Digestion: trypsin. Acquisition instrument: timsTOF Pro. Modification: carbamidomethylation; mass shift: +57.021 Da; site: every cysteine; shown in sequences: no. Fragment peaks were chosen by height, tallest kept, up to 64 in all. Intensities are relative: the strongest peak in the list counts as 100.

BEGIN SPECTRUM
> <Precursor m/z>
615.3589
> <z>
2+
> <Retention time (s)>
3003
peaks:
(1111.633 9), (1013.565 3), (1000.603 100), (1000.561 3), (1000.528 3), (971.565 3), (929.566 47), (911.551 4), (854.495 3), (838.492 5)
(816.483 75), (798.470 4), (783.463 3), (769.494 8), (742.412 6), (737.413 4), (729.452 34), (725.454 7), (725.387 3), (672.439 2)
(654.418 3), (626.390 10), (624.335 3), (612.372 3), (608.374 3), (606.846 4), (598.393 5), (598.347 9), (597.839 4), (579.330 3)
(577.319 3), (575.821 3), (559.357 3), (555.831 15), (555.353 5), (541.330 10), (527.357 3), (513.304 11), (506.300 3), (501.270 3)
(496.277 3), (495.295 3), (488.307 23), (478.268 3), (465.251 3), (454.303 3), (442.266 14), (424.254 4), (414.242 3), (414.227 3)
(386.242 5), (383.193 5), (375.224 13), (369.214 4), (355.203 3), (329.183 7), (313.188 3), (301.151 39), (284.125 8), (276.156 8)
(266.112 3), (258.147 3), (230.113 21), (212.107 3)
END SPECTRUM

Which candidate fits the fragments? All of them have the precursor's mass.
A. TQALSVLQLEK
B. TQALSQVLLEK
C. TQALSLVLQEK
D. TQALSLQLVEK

TQALSLQLVEK, labeled D. b and y ions with a match: 9 for A, 9 for B, 9 for C and 11 for D.

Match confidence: confident
Assigned peaks:
y2	276.156
y3	375.224
y4	488.307
y6	729.452
y7	816.483
y8	929.566
y9	1000.603
b2	230.113
b3	301.151
b5	501.270
b7	742.412
y2-H2O	258.147
y7-H2O	798.470
y8-H2O	911.551
y10-NH3	1111.633
y10-H2O^2	555.831
b3-NH3	284.125
b7-NH3	725.387
precursor-NH3^2	606.846
internal QAL	313.188
internal SLQ	329.183
internal LSLQ	442.266
internal LQLV	454.303